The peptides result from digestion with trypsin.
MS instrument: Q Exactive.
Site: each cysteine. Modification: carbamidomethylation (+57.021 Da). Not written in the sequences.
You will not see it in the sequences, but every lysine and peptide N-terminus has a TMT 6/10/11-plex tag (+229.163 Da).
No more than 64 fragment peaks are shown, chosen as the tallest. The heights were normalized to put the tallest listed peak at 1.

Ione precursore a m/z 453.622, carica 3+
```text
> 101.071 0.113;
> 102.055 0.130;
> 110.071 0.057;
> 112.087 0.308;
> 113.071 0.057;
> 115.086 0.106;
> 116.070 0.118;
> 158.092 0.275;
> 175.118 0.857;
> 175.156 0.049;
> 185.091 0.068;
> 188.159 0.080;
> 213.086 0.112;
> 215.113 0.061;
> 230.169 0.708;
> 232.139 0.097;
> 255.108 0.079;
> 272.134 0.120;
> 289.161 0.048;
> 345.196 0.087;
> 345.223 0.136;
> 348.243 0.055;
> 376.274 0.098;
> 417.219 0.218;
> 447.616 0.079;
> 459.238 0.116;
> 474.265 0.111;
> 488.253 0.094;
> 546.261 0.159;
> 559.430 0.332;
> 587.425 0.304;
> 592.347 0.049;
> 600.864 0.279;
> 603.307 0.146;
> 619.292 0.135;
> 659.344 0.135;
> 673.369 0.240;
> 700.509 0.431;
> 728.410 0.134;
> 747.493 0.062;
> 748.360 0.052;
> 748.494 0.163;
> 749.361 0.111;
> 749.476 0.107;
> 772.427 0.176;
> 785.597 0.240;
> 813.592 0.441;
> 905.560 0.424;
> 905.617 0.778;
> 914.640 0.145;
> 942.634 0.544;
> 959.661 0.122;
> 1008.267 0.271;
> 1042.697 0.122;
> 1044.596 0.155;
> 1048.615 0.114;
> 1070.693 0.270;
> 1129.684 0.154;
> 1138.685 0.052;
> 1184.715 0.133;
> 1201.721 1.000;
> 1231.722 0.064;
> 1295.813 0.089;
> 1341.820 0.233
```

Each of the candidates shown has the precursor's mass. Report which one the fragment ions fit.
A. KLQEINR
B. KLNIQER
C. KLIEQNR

C fits best. How many b and y ions match? 7 for A, 5 for B and 11 for C.

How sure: near certain, 99%
Assigned peaks: 101.07 imm. Q, 102.06 imm. E, 112.09 imm. R-17, 158.09 y1-17, 175.12 y1, 230.17 tag ion, 272.13 y2-17, 289.16 y2, 417.22 y3, 447.62 parent-18^3, 546.26 y4, 559.43 a1, 587.43 b1, 659.34 y5, 700.51 b2, 772.43 y6, 785.60 a3, 813.59 b3, 914.64 a4, 942.63 b4, 1042.70 a5, 1070.69 b5